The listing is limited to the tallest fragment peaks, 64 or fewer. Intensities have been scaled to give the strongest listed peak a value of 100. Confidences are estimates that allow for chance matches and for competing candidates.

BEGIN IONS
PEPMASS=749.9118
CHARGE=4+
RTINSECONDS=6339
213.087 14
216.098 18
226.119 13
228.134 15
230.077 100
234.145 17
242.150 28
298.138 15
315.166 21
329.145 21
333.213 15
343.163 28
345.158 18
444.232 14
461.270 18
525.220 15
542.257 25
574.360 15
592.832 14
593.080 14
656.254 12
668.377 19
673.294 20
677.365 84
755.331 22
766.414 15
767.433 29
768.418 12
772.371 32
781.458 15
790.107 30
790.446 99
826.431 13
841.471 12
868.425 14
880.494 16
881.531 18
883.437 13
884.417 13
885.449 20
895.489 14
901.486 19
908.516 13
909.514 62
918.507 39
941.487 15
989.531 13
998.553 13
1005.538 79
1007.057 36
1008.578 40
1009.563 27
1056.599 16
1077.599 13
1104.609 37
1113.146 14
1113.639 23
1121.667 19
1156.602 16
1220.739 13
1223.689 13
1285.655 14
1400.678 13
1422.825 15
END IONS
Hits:
1) DNIQAMVIVPTRELALQVSQICIQVSK	0.99
Modifications: none
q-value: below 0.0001
Precursor neutral mass: 2995.618 Da
Order taken from the database: D1-N2, Q4-A5, P10-A15, L16-Q17, S26-K27
Interpreted peaks:
216.098 internal SQ
228.134 internal NI
230.077 b(2)
234.145 y(2)
242.150 internal IQ
315.166 a(3)
333.213 y(3)
343.163 b(3)
345.158 internal QIC
461.270 y(4)
542.257 b(5)
574.360 y(5)
668.377 internal PTRELA
673.294 b(6)
677.365 y(6)
755.331 b(7)-NH3
772.371 b(7)
790.446 y(7)
826.431 b(15)^2+
868.425 b(8)-NH3
885.449 b(8)
901.486 y(8)-NH3
918.507 y(8)
998.553 y(18)-NH3^2+
1005.538 y(9)
1007.057 y(18)^2+
1056.599 y(19)^2+
1104.609 y(10)
1113.146 y(20)^2+
1113.639 y(20)^2+ 13C

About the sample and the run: In terms of species, the sample is from Mus musculus. Conditions of this sample: strain: NRAS-mutated mouse melanoma cells; material: cultured melanoma cells; medium: HAM F-12 with 10% fetal bovine serum; extract: anti-ARAF immunoprecipitation, on-bead tryptic digest. Peptides were produced with trypsin as the protease. Note that the data were acquired on Q Exactive HF-X with HCD fragmentation.